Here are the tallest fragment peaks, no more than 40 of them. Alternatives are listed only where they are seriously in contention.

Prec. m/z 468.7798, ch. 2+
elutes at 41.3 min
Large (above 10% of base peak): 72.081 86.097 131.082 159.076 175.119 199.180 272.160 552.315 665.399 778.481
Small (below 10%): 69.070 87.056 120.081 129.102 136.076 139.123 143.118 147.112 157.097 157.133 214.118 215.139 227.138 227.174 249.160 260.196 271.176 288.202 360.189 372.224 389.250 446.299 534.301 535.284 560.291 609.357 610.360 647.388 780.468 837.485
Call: ISAILYTR
Est. probability: 65%
Alternatives: ISAIYLTR [15%]
Two adjacent residues could be the other way round.
Neutral mass: 935.545 Da
Peak annotations for the leading candidate: {"L/I immonium": 86.097, "SA-CO internal": 131.082, "Y immonium": 136.076, "SA internal": 159.076, "y1": 175.119, "IL-CO internal": 199.180, "IL internal": 227.174, "b3": 272.160, "y4-H2O": 534.301, "y4-NH3": 535.284, "y4": 552.315, "y5-H2O": 647.388, "y5": 665.399}

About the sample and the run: Sampled organism(s): Sordaria macrospora. Experimental condition: strain: R19027 (wild type); genotype: wild type; genome: PRJNA391581; material: mycelium; time: 7 days; medium: BMM liquid medium; method: trypsin digestion, pH 8. Protein cleavage by trypsin.